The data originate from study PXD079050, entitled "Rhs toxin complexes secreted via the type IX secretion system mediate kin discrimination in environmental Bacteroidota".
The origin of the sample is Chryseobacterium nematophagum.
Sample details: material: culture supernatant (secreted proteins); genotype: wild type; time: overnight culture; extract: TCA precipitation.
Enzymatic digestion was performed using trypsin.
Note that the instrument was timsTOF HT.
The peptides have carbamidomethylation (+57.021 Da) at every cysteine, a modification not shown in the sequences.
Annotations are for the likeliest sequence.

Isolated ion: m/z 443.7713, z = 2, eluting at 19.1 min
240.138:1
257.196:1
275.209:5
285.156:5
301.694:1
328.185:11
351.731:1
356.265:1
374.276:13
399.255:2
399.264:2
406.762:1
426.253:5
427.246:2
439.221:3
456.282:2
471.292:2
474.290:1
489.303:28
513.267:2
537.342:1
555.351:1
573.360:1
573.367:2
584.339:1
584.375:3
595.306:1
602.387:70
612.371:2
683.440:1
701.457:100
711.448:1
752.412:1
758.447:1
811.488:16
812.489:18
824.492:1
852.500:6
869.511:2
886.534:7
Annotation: 275.209 y2, 374.276 y3, 489.303 y4, 602.387 y5, 301.694 y5²⁺, 701.457 y6, 285.156 b3, 513.267 b5, 257.196 y2-H2O, 356.265 y3-H2O, 471.292 y4-H2O, 584.375 y5-H2O, 683.440 y6-H2O, 812.489 y7-NH3, 595.306 b6-NH3, 886.534 prec, 328.185 internal VLD, 456.282 internal LDVK
Likeliest peptide: GQVLDVKK (confidence 99%)
Monoisotopic mass: 885.5284 Da | Mass error: -0.4 ppm | Share of listed intensity explained: 83% | Cleavages seen: 5 of 7 | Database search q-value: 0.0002 | Neutral mass: 885.528 Da | Stretches of unproven order: G1-Q2